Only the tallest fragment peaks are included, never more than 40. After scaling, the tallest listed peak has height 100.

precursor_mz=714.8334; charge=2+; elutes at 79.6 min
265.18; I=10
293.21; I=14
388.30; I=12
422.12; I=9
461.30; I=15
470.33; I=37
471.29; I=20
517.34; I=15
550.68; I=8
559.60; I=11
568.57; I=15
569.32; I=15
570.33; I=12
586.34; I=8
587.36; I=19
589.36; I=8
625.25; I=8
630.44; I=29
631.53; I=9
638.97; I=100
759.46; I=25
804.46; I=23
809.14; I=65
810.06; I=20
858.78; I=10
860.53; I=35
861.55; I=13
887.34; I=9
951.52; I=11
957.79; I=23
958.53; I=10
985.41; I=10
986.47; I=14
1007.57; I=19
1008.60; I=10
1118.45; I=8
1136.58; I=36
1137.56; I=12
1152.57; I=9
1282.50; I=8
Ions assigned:
265.18	a(2)
293.21	b(2)
388.30	y(4)
422.12	b(3)
517.34	y(5)
569.32	b(4)
630.44	y(6)
631.53	y(6) M+1
759.46	y(7)
860.53	y(8)
861.55	y(8) M+1
1007.57	y(9)
1008.60	y(9) M+1
1118.45	y(10)-18
1136.58	y(10)
1137.56	y(10) M+1
1282.50	b(11)
Proposed peptide: YEEM(ox)TELEAAVK
Match confidence: firm
Modified residues: oxidation on M4
Chemical formula: C61H97N13O24S
Precursor error: +2.3 ppm
Intensity explained: 37%
Backbone bonds with an ion: 8 of 11
Species: Bdellovibrio bacteriovorus
Neutral mass: 1427.652 Da

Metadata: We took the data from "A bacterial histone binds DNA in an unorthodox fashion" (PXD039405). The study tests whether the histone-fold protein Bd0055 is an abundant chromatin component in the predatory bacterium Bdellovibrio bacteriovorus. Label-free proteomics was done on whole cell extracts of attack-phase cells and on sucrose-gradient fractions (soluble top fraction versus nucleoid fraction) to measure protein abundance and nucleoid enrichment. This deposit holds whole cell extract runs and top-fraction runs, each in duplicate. Sample details: organism: Bdellovibrio bacteriovorus; material: cells; extract: sucrose gradient top fraction (soluble cytosolic proteins); method: LTQ Orbitrap Velos, CID, 120 min stepped gradient. Proteins were cut into peptides with trypsin. Method used for fragmentation: CID. Fragment m/z values are accurate only to about 0.5.